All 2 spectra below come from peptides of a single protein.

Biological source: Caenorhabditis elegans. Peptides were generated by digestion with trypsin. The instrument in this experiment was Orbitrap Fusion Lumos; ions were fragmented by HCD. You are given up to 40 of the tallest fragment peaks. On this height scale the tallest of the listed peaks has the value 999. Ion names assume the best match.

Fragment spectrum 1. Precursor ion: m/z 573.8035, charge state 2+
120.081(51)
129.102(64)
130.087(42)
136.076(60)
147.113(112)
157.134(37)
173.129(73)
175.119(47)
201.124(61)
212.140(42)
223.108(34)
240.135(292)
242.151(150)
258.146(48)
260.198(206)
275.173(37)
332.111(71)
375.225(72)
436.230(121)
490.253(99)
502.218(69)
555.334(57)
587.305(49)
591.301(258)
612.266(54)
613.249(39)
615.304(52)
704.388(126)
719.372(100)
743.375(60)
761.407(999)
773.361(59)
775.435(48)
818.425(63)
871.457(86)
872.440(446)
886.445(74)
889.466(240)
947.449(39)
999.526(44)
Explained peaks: [(129.102, "y1-H2O"), (130.087, "y1-NH3"), (147.113, "y1"), (173.129, "internal-SI-CO"), (201.124, "internal-SI"), (240.135, "b3-H2O"), (242.151, "internal-IQ"), (258.146, "b3"), (260.198, "y2"), (332.111, "internal-TDD"), (375.225, "y3"), (436.230, "y8-H2O++"), (490.253, "y4"), (591.301, "y5"), (704.388, "y6"), (761.407, "y7"), (871.457, "y8-H2O"), (872.440, "y8-NH3"), (889.466, "y8")]
Match: GSIQGLTDDIK, probability 0.99

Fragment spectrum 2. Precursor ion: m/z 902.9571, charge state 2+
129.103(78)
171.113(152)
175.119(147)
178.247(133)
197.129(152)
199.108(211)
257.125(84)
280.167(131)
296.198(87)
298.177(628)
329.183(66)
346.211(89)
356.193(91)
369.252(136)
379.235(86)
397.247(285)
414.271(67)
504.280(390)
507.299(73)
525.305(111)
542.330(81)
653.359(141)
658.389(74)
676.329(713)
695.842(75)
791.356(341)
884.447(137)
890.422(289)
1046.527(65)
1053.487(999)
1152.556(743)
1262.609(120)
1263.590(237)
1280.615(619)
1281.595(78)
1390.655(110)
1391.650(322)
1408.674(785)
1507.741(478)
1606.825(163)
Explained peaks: [(171.113, "a2"), (175.119, "y1"), (197.129, "internal-PV"), (199.108, "b2"), (257.125, "internal-QQ"), (280.167, "b3-H2O"), (296.198, "internal-PVV"), (298.177, "b3"), (356.193, "internal-VQQ"), (369.252, "a4"), (379.235, "b4-H2O"), (397.247, "b4"), (504.280, "y4"), (507.299, "b5-H2O"), (525.305, "b5"), (653.359, "b6"), (676.329, "y6"), (695.842, "y12-H2O++"), (791.356, "y7"), (890.422, "y8"), (1053.487, "y9"), (1152.556, "y10"), (1262.609, "y11-H2O"), (1263.590, "y11-NH3"), (1280.615, "y11"), (1390.655, "y12-H2O"), (1391.650, "y12-NH3"), (1408.674, "y12"), (1507.741, "y13"), (1606.825, "y14")]
Match: TPVVQQVYVDGDSLER, probability 0.99

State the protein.
Long-chain-fatty-acid--CoA ligase (acs-5, Q9XWD1).

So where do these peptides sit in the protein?
GSIQGLTDDIK (331-341), TPVVQQVYVDGDSLER (567-582).

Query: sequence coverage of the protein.
27 of 687 residues covered (4%).